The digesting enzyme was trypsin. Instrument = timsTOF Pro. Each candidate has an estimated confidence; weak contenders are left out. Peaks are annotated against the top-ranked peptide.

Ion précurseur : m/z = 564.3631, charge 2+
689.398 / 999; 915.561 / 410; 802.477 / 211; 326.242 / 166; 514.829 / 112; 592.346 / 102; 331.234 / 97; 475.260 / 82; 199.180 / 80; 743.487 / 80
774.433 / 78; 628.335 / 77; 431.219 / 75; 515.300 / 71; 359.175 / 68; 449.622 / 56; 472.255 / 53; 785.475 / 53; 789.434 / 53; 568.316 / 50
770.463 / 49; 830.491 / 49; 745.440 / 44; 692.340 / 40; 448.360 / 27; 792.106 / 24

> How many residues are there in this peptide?
Number of residues: 10.

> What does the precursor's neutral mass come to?
First m/z − 1.00728, then × 2: 1126.712 Da.

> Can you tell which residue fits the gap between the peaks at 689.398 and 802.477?
The spacing comes out at 113.079. That corresponds to leucine or isoleucine (L/I), residue mass 113.084.

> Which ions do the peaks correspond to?
y3+ 331.234
y5+ 592.346
y6+ 689.398
y7+ 802.477
y8+ 915.561
y9++ 514.829
b3+ 326.242
internal LPFN 472.255

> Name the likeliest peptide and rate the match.
* VLLLPFNLAK (99%)

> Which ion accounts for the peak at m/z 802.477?
m/z 802.477 is assigned as y7+, that is, the last 7 residues (LPFNLAK), charge 1+.

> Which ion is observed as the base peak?
m/z 689.398 represents y6+, namely the last 6 residues (PFNLAK), charge 1+.